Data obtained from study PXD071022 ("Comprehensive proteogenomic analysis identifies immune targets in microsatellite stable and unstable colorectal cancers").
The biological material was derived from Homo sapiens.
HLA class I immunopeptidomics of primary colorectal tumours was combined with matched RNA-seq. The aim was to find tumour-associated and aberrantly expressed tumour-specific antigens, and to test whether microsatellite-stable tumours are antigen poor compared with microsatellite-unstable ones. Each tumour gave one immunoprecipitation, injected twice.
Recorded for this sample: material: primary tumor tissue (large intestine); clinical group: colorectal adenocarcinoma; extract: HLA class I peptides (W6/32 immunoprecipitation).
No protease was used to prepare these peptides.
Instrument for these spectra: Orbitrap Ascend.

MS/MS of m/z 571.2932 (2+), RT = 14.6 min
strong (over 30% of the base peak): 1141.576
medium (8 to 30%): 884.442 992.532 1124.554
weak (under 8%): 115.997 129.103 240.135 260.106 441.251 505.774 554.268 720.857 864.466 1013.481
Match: KEAIREHQM [very high, 99%]
PTMs: none
Elemental formula: C47H80N16O15S
Monoisotopic mass: 1140.5710 Da
Mass error: +0.8 ppm
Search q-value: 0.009
Precursor neutral mass: 1140.572 Da
Order not fixed by the main ion series: A3-H7
Interpreted peaks: 884.442 (y7); 1013.481 (y8); 864.466 (b7); 992.532 (b8); 260.106 (y2-H2O); 240.135 (b2-H2O); 1141.576 (p)